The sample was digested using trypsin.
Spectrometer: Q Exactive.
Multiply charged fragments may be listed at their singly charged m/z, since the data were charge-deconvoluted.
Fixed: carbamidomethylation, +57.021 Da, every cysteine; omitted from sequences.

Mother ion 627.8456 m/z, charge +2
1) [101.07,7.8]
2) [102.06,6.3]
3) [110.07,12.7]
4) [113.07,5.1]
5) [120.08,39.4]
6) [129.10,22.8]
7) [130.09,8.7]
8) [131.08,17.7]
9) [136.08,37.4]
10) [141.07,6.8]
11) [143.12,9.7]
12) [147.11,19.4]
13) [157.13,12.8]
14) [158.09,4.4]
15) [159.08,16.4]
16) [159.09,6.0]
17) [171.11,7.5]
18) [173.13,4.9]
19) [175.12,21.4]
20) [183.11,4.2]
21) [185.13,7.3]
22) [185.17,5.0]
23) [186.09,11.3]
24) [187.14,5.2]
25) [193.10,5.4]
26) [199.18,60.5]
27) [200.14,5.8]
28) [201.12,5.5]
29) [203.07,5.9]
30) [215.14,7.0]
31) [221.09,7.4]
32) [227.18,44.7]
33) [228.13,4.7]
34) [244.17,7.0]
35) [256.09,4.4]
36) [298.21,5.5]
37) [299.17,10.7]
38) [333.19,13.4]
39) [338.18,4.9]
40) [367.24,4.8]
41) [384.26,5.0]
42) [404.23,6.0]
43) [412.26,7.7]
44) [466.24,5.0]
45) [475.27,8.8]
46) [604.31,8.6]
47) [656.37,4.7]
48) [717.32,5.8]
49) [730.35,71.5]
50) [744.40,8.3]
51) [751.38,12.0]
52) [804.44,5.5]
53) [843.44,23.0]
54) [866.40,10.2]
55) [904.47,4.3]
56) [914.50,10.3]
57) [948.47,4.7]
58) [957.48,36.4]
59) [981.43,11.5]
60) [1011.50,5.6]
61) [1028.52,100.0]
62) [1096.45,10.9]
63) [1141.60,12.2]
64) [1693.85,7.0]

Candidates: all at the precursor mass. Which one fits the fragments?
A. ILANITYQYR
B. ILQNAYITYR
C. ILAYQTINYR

Option A, ILANITYQYR. b and y ions that find a matching peak: 11 for A, 5 for B and 7 for C.

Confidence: secure
Ions assigned: 101.07 (Imm-Q) | 136.08 (Imm-Y) | 157.13 (internal LA-28) | 158.09 (y1-17) | 175.12 (y1) | 185.13 (internal LA) | 186.09 (internal AN) | 187.14 (internal IT-28) | 199.18 (a2) | 200.14 (internal NI-28) | 215.14 (internal IT) | 227.18 (b2) | 228.13 (internal NI) | 298.21 (b3) | 299.17 (internal LAN) | 338.18 (y2) | 384.26 (a4) | 412.26 (b4) | 466.24 (y3) | 730.35 (y5) | 843.44 (y6) | 957.48 (y7) | 1011.50 (y8-17) | 1028.52 (y8) | 1141.60 (y9)